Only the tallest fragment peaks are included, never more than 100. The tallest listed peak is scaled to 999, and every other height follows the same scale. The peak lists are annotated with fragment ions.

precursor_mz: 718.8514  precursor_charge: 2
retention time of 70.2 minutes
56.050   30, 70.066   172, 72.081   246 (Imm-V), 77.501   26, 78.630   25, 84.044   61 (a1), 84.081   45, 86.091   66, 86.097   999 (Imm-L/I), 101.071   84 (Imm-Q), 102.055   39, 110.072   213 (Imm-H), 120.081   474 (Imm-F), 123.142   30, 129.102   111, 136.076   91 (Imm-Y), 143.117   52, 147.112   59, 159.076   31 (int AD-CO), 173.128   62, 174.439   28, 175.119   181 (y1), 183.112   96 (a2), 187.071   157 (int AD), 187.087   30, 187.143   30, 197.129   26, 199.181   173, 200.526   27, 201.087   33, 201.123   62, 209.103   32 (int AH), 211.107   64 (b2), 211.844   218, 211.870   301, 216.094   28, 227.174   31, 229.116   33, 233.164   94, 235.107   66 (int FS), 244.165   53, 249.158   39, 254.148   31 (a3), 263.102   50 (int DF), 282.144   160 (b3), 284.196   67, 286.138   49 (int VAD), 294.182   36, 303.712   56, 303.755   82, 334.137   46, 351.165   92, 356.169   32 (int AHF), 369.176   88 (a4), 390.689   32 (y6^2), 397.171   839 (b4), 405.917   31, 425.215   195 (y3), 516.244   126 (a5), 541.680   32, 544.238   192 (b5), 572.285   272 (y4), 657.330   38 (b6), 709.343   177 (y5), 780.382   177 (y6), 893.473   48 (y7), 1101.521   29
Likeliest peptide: [Gln->pyro-Glu]-QVADFIAHFSYR (prob. 0.99)
Mods: cyclisation to pyroglutamate on the N-terminus | Calculated mass: 1435.6884 Da | Error: -0.1 ppm | Intensity explained: 69% | Bonds covered: 9 of 11 | Observed mass: 1435.688 Da

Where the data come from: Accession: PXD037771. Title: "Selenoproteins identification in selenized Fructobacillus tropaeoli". Sampled organism(s): Fructobacillus tropaeoli. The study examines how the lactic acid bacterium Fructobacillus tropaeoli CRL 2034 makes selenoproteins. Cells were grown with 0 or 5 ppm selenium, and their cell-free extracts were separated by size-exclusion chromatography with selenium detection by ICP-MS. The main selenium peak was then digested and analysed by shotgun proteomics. Sample conditions: strain: CRL 2034; material: cell-free extract; medium: MRSf; time: 24 h growth; extract: size-exclusion chromatography selenium peak fraction, trypsin digest. Enzymatic digestion was performed using trypsin. Spectra were recorded on Q Exactive HF using HCD fragmentation.